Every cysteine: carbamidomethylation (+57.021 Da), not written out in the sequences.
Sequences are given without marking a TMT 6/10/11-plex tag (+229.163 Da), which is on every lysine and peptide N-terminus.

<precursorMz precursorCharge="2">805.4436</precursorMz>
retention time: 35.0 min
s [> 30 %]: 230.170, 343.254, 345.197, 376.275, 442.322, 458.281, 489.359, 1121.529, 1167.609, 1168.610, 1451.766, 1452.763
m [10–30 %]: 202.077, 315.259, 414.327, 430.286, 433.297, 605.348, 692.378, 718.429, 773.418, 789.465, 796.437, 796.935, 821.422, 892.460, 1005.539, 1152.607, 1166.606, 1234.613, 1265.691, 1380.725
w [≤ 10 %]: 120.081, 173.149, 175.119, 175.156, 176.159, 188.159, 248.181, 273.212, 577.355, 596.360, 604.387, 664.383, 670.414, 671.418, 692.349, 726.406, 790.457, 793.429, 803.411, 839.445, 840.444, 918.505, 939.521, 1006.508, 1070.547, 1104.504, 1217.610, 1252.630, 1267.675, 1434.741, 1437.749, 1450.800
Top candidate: DIFSEANDLK (secure, 99%)
PTMs: only the fixed ones | Molecular formula: C66[13C]8H118N14[15N]2O23 | Precursor error: -2.4 ppm | Intensity explained: 55% | Cleavages seen: 9 of 9 | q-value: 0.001 | Protein match: cytochrome-c oxidase (ccoN, A0A1Z3W5J6) | Protein positions: 703-712 | Precursor neutral mass: 1608.873 Da | Order not fixed by the main ion series: none
Ion assignments: 120.08 [imm. F], 230.17 [tag ion], 345.20 [b1], 376.28 [y1], 430.29 [a2], 458.28 [b2], 489.36 [y2], 577.36 [a3], 604.39 [y3], 605.35 [b3], 664.38 [a4], 692.38 [b4], 718.43 [y4], 789.47 [y5], 793.43 [a5], 796.44 [precursor-H2O++], 796.94 [precursor-NH3++], 803.41 [b5-H2O], 821.42 [b5], 892.46 [b6], 918.51 [y6], 1005.54 [y7], 1006.51 [b7], 1104.50 [b8-NH3], 1121.53 [b8], 1152.61 [y8], 1234.61 [b9], 1265.69 [y9]

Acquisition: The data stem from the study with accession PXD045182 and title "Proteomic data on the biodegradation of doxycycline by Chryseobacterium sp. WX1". Sample origin: Chryseobacterium sp. P567. Sample details: strain: WX1; material: cells; time: 24 h; medium: doxycycline degradation medium. Digested with trypsin. Setup: Orbitrap Exploris 480, HCD.